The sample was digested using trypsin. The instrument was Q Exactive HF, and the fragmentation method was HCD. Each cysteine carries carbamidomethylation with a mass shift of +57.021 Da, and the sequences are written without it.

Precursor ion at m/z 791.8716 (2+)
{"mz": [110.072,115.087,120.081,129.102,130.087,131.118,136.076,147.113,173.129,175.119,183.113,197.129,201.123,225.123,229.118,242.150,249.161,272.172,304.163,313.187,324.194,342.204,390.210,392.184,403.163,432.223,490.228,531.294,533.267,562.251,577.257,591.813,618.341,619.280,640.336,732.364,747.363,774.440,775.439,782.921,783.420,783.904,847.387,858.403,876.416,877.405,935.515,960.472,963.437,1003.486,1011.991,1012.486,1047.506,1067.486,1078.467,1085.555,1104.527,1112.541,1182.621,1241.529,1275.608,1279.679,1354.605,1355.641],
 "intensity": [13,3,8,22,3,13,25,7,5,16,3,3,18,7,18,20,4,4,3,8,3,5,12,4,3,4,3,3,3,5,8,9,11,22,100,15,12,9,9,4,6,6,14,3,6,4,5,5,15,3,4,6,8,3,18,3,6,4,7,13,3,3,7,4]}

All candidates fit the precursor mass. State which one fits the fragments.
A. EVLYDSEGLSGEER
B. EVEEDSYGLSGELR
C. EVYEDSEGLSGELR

Candidate A, EVLYDSEGLSGEER. Matched ions (b and y): 12 for A, 3 for B and 4 for C.

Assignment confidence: 0.99
Labelled peaks: Y immonium = 136.076; y1 = 175.119; a2 = 201.123; b2 = 229.118; y2 = 304.163; b3-H2O = 324.194; b3 = 342.204; int LYD = 392.184; y4 = 490.228; y5 = 577.257; y7 = 747.363; y8-H2O = 858.403; y8 = 876.416; y9 = 963.437; y10 = 1078.467; y11 = 1241.529; y12 = 1354.605